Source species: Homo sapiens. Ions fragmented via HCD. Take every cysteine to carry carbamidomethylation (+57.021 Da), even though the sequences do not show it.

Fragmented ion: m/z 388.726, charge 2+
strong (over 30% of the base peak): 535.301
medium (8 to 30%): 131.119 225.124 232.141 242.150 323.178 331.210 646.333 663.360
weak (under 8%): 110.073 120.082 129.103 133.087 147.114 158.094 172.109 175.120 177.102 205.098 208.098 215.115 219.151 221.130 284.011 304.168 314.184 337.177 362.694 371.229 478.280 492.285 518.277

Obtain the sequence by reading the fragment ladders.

With a charge of 2+, the precursor at m/z 388.726 amounts to 775.437 Da as a neutral molecule.

Series: y; read from: C-terminus; start: water plus a proton (19.018):
y1 175.120: +156.102 = R
y2 232.141: +57.021 = G
y3 331.210: +99.069 = V
y4 478.280: +147.070 = F
y5 535.301: +57.021 = G
y6 663.360: +128.059 = Q
Last y -> MH+ (whole peptide): 113.08 = L/I

Sequence matched: LQGFVGR (theoretical mass 775.434 Da). These steps cannot tell L from I.

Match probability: 99%
Ion assignments: 120.082 [F immonium]; 158.094 [y1-NH3]; 175.120 [y1]; 177.102 [int. GF-CO]; 205.098 [int. GF]; 215.115 [y2-NH3]; 225.124 [b2-NH3]; 232.141 [y2]; 242.150 [b2]; 304.168 [int. GFV]; 314.184 [y3-NH3]; 331.210 [y3]; 478.280 [y4]; 518.277 [y5-NH3]; 535.301 [y5]; 646.333 [y6-NH3]; 663.360 [y6]